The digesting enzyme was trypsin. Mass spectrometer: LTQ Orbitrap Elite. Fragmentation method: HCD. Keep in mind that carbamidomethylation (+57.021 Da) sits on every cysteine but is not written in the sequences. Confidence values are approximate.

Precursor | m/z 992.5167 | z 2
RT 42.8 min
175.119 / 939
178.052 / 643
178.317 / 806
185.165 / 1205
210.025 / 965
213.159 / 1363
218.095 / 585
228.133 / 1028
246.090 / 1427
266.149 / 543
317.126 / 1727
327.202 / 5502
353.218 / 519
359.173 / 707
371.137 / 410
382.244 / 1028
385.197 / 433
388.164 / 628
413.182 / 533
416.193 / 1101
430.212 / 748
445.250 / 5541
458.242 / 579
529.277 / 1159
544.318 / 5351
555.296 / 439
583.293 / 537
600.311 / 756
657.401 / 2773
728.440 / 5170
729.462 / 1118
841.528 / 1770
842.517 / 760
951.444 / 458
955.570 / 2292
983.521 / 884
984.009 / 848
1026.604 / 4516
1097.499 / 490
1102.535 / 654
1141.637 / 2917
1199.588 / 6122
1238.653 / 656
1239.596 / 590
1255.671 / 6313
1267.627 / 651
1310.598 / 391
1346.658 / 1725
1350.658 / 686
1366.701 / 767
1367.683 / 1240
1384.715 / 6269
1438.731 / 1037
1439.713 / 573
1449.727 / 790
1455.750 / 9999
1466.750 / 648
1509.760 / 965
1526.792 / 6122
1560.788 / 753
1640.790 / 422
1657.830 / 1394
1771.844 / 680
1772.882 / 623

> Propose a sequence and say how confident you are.
VLNMAAENDANIAIVGNVR (prob. 99%)

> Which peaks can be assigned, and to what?
| m/z | ion |
|---|---|
| 1455.750 | y14 |
| 1255.671 | y12 |
| 1384.715 | y13 |
| 1526.792 | y15 |
| 445.250 | y4 |
| 327.202 | b3 |
| 544.318 | y5 |
| 728.440 | y7 |
| 1026.604 | y10 |
| 1141.637 | y11 |
| 657.401 | y6 |
| 955.570 | y9 |
| 841.528 | y8 |
| 317.126 | int. NMA |
| 246.090 | int. NM |
| 1657.830 | y16 |
| 213.159 | b2 |
| 1367.683 | y13-NH3 |
| 185.165 | a2 |
| 529.277 | b5 |
| 1438.731 | y14-NH3 |
| 228.133 | int. LN |
| 1509.760 | y15-NH3 |
| 175.119 | y1 |
| 984.009 | precursor-NH3^2+ |
| 1366.701 | y13-H2O |
| 600.311 | b6 |
| 430.212 | int. LNMA |
| 359.173 | int. LNM |
| 1238.653 | y12-NH3 |
| 388.164 | int. NMAA |
| 218.095 | int. NM-CO |
| 458.242 | b4 |
| 583.293 | b6-NH3 |
| 1640.790 | y16-NH3 |
| 1310.598 | b13-NH3 |
Probable co-eluting peptide: AAPSVTLFPPSSEELQANK [z=2] - y10 1102.535, y11 1199.588, y12 1346.658, y14 1560.788